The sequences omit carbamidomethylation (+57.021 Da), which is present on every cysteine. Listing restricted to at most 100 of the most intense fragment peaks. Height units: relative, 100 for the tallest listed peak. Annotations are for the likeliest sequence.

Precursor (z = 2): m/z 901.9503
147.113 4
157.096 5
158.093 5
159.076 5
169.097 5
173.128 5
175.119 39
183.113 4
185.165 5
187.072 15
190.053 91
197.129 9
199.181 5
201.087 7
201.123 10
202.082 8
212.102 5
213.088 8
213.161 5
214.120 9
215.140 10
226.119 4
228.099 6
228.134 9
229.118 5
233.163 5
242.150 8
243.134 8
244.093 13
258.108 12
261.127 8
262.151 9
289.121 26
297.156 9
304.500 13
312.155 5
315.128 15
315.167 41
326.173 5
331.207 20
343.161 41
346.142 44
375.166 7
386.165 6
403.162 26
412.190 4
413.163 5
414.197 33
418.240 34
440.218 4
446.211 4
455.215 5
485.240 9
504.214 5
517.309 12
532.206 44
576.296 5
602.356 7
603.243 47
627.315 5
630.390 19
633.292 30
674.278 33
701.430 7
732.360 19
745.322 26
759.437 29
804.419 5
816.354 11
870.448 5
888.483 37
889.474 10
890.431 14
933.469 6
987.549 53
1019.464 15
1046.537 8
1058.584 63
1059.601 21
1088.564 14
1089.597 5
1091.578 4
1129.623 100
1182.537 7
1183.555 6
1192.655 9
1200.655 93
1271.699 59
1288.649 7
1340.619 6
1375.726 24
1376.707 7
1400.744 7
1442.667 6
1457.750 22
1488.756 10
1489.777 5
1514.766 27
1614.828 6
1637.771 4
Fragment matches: y1 +R at 175.119; y3 +GV at 331.207; y4 +S at 418.240; y5 +V at 517.309; y6 +L at 630.390; y7 +E at 759.437; y8 +E at 888.483; y9 +V at 987.549; y10 +A at 1058.584; y11 +A at 1129.623; y12 +A at 1200.655; y13 +A at 1271.699; y14 +E at 1400.744; y15 +G at 1457.750; y16 +G at 1514.766; b1 +(+42.01)-M(+15.99) at 190.053; b2 +V at 289.121; b3 +G at 346.142; b4 +G at 403.162; b5 +E at 532.206; b6 +A at 603.243; b7 +A at 674.278; b8 +A at 745.322; b9 +A at 816.354; y1-NH3 at 158.093; a2 at 261.127; a5 at 504.214; internal-VG at 157.096; internal-GE-CO at 159.076; internal-LV-CO at 185.165; internal-GE at 187.072; internal-EA at 201.087; internal-VE-CO at 201.123; internal-LV at 213.161; internal-VGG at 214.120; internal-EL-CO at 215.140; internal-VE at 229.118; internal-AAV at 242.150; internal-EL at 243.134; internal-GGE at 244.093; internal-GEA at 258.108; internal-GGEA at 315.128; internal-VGGE at 343.161
First choice: (+42.01)-M(+15.99)VGGEAAAAVEELVSGVR, very strong
Modified residues: acetylation on the N-terminus and oxidation on M1; Precursor error: -1.1 ppm; Explained intensity: 69%; Protein match: CDKN2AIP N-terminal-like protein (CDKN2AIPNL, Q96HQ2); Protein's organism: Homo sapiens; Measured neutral mass: 1801.886 Da

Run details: Sample from Homo sapiens. Conditions of this sample: material: cells; extract: streptavidin pull-down of biotinylated proteins. Proteins were subjected to digestion with trypsin. The experiment used Q Exactive HF as its mass spectrometer. Fragment peaks have been charge-reduced to 1+ wherever their charge could be determined.